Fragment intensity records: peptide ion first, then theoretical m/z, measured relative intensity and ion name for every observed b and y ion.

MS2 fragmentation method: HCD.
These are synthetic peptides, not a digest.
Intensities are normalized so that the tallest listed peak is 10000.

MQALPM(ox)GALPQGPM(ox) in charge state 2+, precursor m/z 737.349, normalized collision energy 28
    166.0532 <2100> y1
    260.1064 <1700> b2
    263.1060 <5098> y2
    320.1275 <5298> y3
    331.1435 <5298> b3
    444.2275 <1300> b4
    448.1860 <400> y4
    545.2388 <10000> y5
    658.3229 <1801> y6
    688.3157 <300> b6
    729.3600 <200> y7
    745.3372 <500> b7
    816.3743 <1700> b8
    929.4583 <2700> b9
    1030.4696 <3000> y10
    1154.5697 <600> b11
    1211.5912 <700> b12

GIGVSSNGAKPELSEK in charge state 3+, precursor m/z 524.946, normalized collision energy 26
    147.1128 <200> y1
    171.1128 <700> b2
    228.1343 <400> b3
    327.2027 <100> b4
    363.1874 <100> y3
    536.7853 <100> y10^2+
    580.3013 <300> y11^2+
    615.3097 <100> b7
    623.8173 <3000> y12^2+
    673.3515 <700> y13^2+
    701.8622 <10000> y14^2+
    702.3668 <7002> y6
    958.5204 <200> y9

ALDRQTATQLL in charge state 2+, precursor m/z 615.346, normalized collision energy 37
    132.1019 <1700> y1
    185.1284 <1200> b2
    245.1860 <3301> y2
    300.1554 <200> b3
    343.1850 <1000> b6^2+
    373.2445 <200> y3
    378.7036 <600> b7^2+
    429.2274 <1400> b8^2+
    456.2565 <1200> b4
    493.2567 <300> b9^2+
    549.7988 <400> b10^2+
    584.3151 <1100> b5
    685.3628 <2900> b6
    756.3999 <5298> b7
    857.4476 <3701> b8
    930.5367 <100> y8
    985.5061 <10000> b9
    1045.5636 <400> y9
    1098.5902 <600> b10